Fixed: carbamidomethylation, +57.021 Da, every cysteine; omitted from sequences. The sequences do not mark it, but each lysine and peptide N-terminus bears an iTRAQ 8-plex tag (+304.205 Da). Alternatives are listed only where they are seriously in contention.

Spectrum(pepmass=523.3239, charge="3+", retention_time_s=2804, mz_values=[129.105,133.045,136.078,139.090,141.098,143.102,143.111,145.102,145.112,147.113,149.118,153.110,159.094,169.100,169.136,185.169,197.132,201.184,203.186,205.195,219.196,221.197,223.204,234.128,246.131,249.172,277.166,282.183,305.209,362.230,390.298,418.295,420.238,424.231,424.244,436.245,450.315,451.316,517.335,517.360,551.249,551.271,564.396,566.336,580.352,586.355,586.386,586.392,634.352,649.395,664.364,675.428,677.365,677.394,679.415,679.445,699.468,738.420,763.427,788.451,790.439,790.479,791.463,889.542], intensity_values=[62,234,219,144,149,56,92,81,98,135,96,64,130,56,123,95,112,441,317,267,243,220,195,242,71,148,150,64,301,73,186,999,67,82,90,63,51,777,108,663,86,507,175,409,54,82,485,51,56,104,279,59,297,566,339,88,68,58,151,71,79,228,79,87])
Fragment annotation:
mz,ion
305.209,intact tag
390.298,a(1)
418.295,b(1)
451.316,y(1)
517.360,b(2)
566.336,y(2)
649.395,a(3)
677.394,b(3)
679.415,y(3)
790.479,b(4)
889.542,b(5)
ID: IVCLVLDK
Assignment confidence: 99%
Next best: none found
Mods: only the fixed ones | Theoretical neutral mass: 1566.9629 Da | Intensity explained: 38% | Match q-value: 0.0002 | Source protein: Calcium-activated chloride channel regulator 1 (CLCA1, A0ABI7YQI1) | Protein positions: 306-313 | Neutral mass: 1566.950 Da

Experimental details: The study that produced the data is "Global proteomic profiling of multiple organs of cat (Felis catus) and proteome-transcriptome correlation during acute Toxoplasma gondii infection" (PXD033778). The sample comes from Felis catus. Recorded for this sample: time: 7 days post-infection. The peptides come from proteins digested with trypsin. For these measurements the instrument was TripleTOF 5600.